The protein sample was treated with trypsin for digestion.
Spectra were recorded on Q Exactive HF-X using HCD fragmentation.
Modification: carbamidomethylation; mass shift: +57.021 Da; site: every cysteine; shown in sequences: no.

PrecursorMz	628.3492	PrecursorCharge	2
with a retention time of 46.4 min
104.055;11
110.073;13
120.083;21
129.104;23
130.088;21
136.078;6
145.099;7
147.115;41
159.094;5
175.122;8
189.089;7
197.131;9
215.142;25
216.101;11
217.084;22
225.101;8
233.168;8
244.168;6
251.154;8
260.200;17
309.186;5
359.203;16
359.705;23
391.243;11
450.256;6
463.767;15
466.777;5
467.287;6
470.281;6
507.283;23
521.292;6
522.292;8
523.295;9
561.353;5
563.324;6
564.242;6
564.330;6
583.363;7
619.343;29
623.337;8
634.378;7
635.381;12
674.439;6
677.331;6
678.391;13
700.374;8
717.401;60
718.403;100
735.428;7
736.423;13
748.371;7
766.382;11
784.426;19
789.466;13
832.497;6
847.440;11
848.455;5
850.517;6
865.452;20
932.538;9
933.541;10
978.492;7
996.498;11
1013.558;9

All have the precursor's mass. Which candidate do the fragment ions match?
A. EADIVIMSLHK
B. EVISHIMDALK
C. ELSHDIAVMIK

Answer: C (ELSHDIAVMIK). Match counts for b and y ions: 1 for A, 3 for B and 12 for C.

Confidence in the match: 99%
Assignments: y1 = 147.115 | y2 = 260.200 | y3 = 391.243 | y5 = 561.353 | y6 = 674.439 | y7 = 789.466 | y8^2 = 463.767 | y9 = 1013.558 | y9^2 = 507.283 | b7 = 766.382 | b8 = 865.452 | b9 = 996.498 | y1-18 = 129.104 | y1-17 = 130.088 | b6-18 = 677.331 | b7-18 = 748.371 | b8-18 = 847.440 | b9-18 = 978.492 | a2 = 215.142 | precursor-18^2 = 619.343 | imm M = 104.055 | imm H = 110.073
Apparently also in the isolation window: ALGHAAITLTNVPGSTLSR, charge 3, m/z 627.03; its peaks: y1 = 175.122 | b5 = 450.256 | b6 = 521.292 | y5 = 563.324 | b7 = 634.378 | y7 = 717.401 | b8 = 735.428